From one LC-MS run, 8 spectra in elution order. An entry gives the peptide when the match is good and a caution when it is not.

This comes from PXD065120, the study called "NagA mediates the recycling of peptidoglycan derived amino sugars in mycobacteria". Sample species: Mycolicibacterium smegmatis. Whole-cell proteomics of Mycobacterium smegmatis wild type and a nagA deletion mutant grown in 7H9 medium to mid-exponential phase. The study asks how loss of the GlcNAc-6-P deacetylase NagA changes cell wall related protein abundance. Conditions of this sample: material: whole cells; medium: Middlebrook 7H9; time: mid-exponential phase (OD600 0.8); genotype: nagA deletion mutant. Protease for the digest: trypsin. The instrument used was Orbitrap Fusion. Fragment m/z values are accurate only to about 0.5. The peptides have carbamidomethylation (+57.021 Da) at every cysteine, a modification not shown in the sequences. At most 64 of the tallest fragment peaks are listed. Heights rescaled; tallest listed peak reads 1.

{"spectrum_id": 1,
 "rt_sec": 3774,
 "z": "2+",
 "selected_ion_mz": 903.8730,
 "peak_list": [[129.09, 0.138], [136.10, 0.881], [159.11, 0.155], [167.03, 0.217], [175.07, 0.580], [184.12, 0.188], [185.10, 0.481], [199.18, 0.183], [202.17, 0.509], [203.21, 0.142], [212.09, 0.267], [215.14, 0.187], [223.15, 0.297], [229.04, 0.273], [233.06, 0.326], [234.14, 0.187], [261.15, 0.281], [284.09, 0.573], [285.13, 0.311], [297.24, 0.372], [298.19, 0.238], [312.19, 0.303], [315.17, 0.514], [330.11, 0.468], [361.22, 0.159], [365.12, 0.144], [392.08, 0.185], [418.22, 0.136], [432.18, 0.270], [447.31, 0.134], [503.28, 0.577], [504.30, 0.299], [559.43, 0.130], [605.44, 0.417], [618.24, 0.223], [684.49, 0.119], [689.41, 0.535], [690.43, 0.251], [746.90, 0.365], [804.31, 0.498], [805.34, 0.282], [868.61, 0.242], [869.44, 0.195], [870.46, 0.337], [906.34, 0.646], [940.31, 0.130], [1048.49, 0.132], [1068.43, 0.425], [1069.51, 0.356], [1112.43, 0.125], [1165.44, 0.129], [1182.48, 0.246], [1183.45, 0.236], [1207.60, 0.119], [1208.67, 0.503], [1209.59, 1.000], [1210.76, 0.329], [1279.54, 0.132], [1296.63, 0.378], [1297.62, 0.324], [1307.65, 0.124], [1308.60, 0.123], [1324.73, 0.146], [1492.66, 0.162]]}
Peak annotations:
175.07: y1 +R
361.22: y2 +W
432.18: y3 +A
503.28: y4 +A
618.24: y5 +D
689.41: y6 +A
804.31: y7 +D
1068.43: y9 +YT
1182.48: y10 +N
1296.63: y11 +N
261.15: b2 +EM
1165.44: y10-NH3
1279.54: y11-NH3
330.11: b3-H2O
233.06: a2
136.10: imm(Y)
159.11: imm(W)
690.43: y6 13C
805.34: y7 13C
1069.51: y9 13C
1297.62: y11 13C
First choice: EMSYNNYTDADAAWR
Probability: 99%
PTMs: none
Bonds covered: 11 of 14
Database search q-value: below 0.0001
Protein match: Bifunctional purine biosynthesis protein PurH (purH, I7GFE4)
Observed mass: 1805.731 Da

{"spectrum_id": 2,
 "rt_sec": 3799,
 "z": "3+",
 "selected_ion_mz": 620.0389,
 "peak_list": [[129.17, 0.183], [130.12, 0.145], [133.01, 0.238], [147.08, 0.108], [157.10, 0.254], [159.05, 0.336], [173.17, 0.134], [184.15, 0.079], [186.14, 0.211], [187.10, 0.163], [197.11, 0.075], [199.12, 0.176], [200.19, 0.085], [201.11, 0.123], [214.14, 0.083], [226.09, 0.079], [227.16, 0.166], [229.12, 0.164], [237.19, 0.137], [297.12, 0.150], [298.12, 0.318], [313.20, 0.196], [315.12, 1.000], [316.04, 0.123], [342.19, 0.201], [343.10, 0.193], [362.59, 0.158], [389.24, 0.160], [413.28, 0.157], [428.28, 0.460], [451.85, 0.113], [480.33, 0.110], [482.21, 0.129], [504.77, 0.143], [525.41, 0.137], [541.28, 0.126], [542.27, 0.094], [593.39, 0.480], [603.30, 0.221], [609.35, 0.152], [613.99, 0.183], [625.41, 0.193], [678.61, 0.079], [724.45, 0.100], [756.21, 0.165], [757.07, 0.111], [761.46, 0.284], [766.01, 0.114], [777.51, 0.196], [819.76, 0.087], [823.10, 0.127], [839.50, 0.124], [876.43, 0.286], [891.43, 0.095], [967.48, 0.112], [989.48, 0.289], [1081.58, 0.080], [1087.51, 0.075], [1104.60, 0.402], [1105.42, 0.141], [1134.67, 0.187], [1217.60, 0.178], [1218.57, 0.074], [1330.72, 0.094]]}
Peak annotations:
389.24: y3 +ITR
625.41: y5 +HV
313.20: y5++
724.45: y6 +V
839.50: y7 +D
967.48: y9 +GA
1081.58: y10 +N
541.28: y10++
184.15: b3++ +RLP
480.33: b4 +L
593.39: b5 +L
297.12: b5++
777.51: b7 +LA
891.43: b8 +N
1134.67: b11 +GAD
157.10: y1-H2O
129.17: a1
678.61: a6
First choice: RLPLLLANGADVHVITR
Probability: 99%
PTMs: none
Bonds covered: 9 of 16
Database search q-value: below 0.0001
Protein match: Multifunctional enzyme siroheme synthase Cysg (cysG, I7G8X9)
Observed mass: 1857.095 Da

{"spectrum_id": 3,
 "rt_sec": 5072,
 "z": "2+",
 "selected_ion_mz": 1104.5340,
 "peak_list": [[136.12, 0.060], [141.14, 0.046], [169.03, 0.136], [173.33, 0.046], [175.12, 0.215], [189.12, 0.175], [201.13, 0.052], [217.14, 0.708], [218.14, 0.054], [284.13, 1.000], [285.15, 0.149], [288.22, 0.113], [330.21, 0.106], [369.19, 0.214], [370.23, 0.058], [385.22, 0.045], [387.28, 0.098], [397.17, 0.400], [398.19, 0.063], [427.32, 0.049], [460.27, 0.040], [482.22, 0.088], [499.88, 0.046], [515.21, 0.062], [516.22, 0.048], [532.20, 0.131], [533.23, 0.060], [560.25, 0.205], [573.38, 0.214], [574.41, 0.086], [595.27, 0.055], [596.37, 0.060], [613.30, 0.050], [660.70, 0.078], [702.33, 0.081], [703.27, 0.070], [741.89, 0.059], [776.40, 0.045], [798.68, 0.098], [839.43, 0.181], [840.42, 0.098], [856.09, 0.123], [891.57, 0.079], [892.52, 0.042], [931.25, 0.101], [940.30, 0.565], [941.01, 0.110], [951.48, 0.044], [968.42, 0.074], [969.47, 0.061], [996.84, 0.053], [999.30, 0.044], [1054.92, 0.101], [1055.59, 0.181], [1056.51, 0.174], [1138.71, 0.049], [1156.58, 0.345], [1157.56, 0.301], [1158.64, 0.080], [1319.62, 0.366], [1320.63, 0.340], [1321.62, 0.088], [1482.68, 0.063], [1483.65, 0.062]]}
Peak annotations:
175.12: y1 +R
288.22: y2 +L
387.28: y3 +V
573.38: y4 +W
702.33: y5 +E
839.43: y6 +H
968.42: y7 +E
1055.59: y8 +S
1156.58: y9 +T
1319.62: y10 +Y
1482.68: y11 +Y
741.89: y11++
798.68: y12++ +L
856.09: y13++ +D
891.57: y14++ +A
940.30: y15++ +P
217.14: b2 +SE
330.21: b3 +I
427.32: b4 +P
613.30: b6 +AD
369.19: y3-H2O
951.48: y7-NH3
1138.71: y9-H2O
595.27: b6-H2O
189.12: a2
136.12: imm(Y)
574.41: y4 13C
840.42: y6 13C
1157.56: y9 13C
1320.63: y10 13C
1483.65: y11 13C
First choice: SEIPADLYYTSEHEWVLR
Probability: 99%
PTMs: none
Bonds covered: 16 of 17
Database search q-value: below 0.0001
Protein match: Glycine cleavage system H protein (gcvH, A0QYG3)
Observed mass: 2207.053 Da

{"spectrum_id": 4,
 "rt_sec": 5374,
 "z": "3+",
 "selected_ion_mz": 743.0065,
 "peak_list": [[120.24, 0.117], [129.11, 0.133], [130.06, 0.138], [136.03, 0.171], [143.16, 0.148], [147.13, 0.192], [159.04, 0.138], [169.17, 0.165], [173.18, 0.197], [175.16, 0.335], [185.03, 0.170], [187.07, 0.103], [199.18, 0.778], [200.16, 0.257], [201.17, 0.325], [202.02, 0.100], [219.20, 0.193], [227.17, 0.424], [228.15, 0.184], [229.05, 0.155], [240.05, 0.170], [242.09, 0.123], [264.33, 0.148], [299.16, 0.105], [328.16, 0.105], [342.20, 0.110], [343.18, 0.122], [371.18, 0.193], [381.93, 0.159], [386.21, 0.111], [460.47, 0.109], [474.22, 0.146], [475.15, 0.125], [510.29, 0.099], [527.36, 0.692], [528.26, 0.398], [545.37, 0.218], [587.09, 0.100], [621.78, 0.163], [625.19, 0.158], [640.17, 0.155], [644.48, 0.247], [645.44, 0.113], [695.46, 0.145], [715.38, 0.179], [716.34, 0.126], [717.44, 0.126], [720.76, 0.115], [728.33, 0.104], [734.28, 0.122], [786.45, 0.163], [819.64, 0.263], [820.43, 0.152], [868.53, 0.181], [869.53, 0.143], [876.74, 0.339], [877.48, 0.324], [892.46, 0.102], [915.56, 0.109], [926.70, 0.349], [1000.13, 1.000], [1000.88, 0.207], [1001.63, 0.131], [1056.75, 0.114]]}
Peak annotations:
175.16: y1 +R
545.37: y4 +SWP
621.78: y12++
343.18: b4
876.74: b19-H2O++
120.24: imm(F)
159.04: imm(W)
First choice: TSGPSQPFPSASGPDDGPSWPR
Probability: 60%
Alternatives: something else 40%
Observed mass: 2225.998 Da

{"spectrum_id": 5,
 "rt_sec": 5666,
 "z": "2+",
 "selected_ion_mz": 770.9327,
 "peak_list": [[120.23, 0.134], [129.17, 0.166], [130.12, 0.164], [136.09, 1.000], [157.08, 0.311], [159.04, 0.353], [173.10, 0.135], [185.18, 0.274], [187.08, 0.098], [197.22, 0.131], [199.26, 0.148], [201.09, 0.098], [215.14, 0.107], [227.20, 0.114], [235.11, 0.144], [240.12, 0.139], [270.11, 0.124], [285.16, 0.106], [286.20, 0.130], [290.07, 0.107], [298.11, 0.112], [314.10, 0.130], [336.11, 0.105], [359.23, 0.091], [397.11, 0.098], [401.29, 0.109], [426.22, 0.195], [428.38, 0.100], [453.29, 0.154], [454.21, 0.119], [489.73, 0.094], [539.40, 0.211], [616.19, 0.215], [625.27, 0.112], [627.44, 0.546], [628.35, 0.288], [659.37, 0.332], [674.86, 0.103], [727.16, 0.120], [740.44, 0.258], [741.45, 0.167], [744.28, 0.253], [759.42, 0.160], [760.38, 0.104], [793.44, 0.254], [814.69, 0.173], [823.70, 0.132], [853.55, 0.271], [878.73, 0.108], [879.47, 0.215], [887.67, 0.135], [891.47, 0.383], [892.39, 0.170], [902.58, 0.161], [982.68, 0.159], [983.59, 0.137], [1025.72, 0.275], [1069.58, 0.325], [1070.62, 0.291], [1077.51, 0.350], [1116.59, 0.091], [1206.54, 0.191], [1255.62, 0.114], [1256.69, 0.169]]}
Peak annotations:
401.29: y3 +ILR
627.44: y5 +PE
740.44: y6 +L
853.55: y7 +L
982.68: y8 +E
1069.58: y9 +S
1255.62: y11 +GE
185.18: b2 +AL
286.20: b3 +T
270.11: y2-H2O
157.08: a2 or y1-H2O
628.35: y5 13C
First choice: ALTGESELLPEILR
Probability: 99%
PTMs: none
Bonds covered: 8 of 13
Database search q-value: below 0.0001
Protein match: Mosc domain protein (MSMEG_3483, A0QXZ9)
Observed mass: 1539.851 Da

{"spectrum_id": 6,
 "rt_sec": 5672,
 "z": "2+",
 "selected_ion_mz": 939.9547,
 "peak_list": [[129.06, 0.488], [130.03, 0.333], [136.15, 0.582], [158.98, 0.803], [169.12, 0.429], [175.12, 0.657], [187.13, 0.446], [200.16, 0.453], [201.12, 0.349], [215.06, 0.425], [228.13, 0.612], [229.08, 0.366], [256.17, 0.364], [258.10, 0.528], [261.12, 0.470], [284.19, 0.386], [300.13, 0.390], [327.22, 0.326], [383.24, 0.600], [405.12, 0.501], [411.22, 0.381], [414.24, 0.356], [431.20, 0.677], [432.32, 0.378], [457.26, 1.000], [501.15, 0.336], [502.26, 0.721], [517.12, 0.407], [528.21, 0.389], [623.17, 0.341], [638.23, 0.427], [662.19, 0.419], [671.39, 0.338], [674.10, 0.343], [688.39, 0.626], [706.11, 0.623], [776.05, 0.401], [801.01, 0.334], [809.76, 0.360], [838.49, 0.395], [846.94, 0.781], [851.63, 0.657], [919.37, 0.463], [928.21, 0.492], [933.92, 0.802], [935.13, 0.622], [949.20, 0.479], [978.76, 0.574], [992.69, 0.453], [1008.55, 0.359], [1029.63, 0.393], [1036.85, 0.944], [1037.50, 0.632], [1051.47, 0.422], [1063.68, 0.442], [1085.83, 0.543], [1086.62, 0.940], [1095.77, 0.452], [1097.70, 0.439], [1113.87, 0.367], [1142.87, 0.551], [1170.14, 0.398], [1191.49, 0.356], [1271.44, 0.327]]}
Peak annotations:
261.12: y2 +NK
431.20: y4 +GL
502.26: y5 +A
688.39: y6 +W
851.63: y7 +Y
1051.47: y9 +SI
846.94: y16++
284.19: b2 +WP
383.24: b3 +V
1191.49: b11
256.17: a2
136.15: imm(Y)
First choice: WPVTDGGDSIYWAGLNK
Probability: 99%
PTMs: none
Bonds covered: 9 of 16
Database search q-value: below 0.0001
Protein match: L-carnitine dehydratase/bile acid-inducible protein F (MSMEG_2468, A0QV70)
Observed mass: 1877.895 Da

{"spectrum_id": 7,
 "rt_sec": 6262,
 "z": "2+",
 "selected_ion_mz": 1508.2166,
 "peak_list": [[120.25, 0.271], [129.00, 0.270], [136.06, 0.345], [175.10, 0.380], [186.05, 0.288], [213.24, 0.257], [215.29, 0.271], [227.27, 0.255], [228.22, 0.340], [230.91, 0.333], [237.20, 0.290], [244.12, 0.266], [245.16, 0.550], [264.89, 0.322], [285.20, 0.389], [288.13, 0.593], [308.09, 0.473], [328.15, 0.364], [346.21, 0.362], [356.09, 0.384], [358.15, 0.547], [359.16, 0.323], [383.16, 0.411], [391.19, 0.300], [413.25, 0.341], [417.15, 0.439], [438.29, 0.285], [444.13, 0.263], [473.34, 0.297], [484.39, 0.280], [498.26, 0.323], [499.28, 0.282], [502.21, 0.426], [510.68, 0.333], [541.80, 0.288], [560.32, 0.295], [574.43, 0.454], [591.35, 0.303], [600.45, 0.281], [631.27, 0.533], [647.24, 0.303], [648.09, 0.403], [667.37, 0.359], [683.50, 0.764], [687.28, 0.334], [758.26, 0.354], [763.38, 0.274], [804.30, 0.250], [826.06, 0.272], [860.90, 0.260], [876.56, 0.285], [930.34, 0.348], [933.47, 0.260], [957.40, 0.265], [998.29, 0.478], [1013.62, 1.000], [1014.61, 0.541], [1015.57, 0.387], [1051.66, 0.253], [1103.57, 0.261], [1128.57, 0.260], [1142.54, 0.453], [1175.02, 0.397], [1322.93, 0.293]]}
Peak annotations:
383.16: y3 +HVK
498.26: y4 +D
758.26: y6 +LF
1013.62: y9 +GPT
288.13: b3 +ATD
417.15: b4 +E
631.27: b6 +LT
129.00: y1-H2O
228.22: y2-H2O
502.21: a5
120.25: imm(F)
136.06: imm(Y)
1014.61: y9 13C
First choice: ATDELTFDDQSLEGGYFIGPTLFDHVK
Probability: 90%
PTMs: none
Bonds covered: 7 of 26
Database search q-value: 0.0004
Protein match: methylmalonate-semialdehyde dehydrogenase (CoA acylating) (mmsA, I7F8Q0)
Observed mass: 3014.419 Da

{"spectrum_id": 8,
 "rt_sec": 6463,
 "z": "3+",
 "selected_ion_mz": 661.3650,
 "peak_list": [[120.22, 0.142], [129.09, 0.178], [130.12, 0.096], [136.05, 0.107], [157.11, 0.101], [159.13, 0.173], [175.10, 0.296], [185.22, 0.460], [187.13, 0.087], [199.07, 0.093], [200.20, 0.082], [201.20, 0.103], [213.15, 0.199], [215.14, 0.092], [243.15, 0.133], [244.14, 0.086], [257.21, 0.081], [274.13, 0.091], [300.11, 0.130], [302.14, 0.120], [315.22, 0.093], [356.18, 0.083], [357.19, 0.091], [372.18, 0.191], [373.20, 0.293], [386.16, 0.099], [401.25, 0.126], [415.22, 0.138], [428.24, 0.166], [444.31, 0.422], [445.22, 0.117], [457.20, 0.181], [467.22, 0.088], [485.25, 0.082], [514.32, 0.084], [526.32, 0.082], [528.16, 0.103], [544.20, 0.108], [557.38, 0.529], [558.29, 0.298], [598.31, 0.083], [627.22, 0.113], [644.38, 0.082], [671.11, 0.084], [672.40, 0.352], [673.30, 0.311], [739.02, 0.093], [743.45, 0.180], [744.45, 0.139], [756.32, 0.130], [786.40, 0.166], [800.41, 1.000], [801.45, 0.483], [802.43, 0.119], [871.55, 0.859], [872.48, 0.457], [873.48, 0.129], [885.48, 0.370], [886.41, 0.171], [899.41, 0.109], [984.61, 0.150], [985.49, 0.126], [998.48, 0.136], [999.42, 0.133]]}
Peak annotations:
175.10: y1 +R
274.13: y2 +V
373.20: y3 +V
187.13: y3++
444.31: y4 +A
557.38: y5 +I
672.40: y6 +D
743.45: y7 +A
800.41: y8 +G
871.55: y9 +A
984.61: y10 +L
213.15: b2 +LV
514.32: b5 +DGE
756.32: b7 +LE
998.48: b9 +EL
157.11: y1-H2O
257.21: y2-NH3
185.22: a2
300.11: a3
357.19: a4
885.48: y17++ or b8
445.22: y4 13C
801.45: y8 13C
872.48: y9 13C
First choice: LVDGELEELLAGADIAVVR
Probability: 99%
PTMs: none
Bonds covered: 13 of 18
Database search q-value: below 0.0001
Protein match: Cobaltochelatase, CobN subunit (cobN, A0QZ17)
Observed mass: 1981.073 Da